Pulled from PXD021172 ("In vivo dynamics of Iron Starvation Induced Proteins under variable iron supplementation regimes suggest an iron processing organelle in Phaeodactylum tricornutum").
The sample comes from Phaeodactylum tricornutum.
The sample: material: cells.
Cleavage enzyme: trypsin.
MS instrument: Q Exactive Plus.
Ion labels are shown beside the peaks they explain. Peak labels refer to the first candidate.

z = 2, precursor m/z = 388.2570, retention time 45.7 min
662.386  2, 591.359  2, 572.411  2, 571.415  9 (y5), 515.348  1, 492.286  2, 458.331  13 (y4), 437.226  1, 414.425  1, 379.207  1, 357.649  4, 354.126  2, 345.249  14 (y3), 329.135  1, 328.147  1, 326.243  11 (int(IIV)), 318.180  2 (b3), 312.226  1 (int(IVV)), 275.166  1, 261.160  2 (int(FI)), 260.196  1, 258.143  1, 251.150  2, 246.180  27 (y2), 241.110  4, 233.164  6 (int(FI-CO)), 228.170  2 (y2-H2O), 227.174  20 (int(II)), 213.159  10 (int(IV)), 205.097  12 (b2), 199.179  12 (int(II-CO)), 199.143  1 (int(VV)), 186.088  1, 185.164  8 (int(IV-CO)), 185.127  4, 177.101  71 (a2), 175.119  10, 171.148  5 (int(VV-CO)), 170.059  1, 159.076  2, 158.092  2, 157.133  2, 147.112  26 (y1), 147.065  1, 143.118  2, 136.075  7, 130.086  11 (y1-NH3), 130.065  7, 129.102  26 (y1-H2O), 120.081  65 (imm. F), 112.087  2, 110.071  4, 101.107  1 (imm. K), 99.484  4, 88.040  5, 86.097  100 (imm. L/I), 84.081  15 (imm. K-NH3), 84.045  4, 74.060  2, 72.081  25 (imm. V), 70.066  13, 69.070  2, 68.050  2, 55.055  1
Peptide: GFIIVVK
Confidence: 0.99
Modifications: none; Formula: C39H66N8O8; Matched intensity: 82%; Backbone bonds with an ion: 5 of 6; From protein: Protein LOW PSII ACCUMULATION 1, chloroplastic (PHATRDRAFT_46317, B7G0T5); Species: Phaeodactylum tricornutum; Precursor neutral mass: 774.499 Da; Stretches of unproven order: G1-F2